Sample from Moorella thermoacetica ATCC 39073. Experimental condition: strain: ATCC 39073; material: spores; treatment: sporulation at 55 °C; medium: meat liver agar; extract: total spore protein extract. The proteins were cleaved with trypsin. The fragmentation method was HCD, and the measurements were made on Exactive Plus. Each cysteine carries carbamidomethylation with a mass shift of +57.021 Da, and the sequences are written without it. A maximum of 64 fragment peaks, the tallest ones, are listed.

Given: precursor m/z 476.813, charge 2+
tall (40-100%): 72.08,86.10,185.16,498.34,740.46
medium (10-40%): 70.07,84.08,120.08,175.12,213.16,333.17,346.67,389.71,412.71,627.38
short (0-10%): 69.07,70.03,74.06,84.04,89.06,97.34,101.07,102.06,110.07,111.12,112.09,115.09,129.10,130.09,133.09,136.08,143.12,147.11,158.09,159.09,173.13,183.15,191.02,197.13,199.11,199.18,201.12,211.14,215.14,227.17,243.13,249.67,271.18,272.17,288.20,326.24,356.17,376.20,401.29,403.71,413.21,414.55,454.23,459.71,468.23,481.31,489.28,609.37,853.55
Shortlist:
#1 VLLEPLLR (possible, 50%)
#2 VLIEPLLR (possible, 50%)
I/L variants: identical fragment masses.
Peaks accounted for under the best match: {"y1": 175.12, "y2": 288.20, "y3": 401.29, "y4": 498.34, "y4²⁺": 249.67, "y5": 627.38, "y6": 740.46, "y7": 853.55, "b2": 213.16, "b3": 326.24, "y1-NH3": 158.09, "y2-NH3": 271.18, "y4-NH3": 481.31, "y5-H2O": 609.37, "a2": 185.16, "PL-CO internal": 183.15, "LL-CO internal": 199.18, "PL internal": 211.14, "LE-CO internal": 215.14, "LL internal": 227.17, "LE internal": 243.13, "P immonium": 70.07, "V immonium": 72.08, "E-H2O immonium": 84.04, "L/I immonium": 86.10, "E immonium": 102.06, "R-NH3 immonium": 112.09}